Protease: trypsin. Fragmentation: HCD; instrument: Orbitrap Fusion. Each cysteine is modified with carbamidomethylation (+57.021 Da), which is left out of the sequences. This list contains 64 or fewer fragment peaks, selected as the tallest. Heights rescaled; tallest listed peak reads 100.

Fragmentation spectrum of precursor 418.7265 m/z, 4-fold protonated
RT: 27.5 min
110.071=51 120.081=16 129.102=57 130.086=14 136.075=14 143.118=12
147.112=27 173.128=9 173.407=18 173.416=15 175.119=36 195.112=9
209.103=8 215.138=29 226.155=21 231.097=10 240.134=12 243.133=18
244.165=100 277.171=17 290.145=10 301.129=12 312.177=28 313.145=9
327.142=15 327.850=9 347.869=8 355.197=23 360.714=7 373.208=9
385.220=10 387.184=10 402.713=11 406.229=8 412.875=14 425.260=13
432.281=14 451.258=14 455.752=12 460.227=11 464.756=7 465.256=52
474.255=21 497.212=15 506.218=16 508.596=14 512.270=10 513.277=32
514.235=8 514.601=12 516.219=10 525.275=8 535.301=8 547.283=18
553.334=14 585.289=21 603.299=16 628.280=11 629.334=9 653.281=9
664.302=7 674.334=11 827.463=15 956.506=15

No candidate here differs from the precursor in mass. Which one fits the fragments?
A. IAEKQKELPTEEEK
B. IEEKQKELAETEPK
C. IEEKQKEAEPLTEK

IEEKQKELAETEPK, choice B.

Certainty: 0.99
Identified fragments: 244.165: y2 | 129.102: y1-H2O | 215.138: a2 | 147.112: y1 | 355.197: y3-H2O | 474.255: y4 | 226.155: y2-H2O | 585.289: y5-H2O | 243.133: b2 | 603.299: y5 | 130.086: y1-NH3 | 674.334: y6 | 387.184: internal EEK | 373.208: y3 | 535.301: b9 2+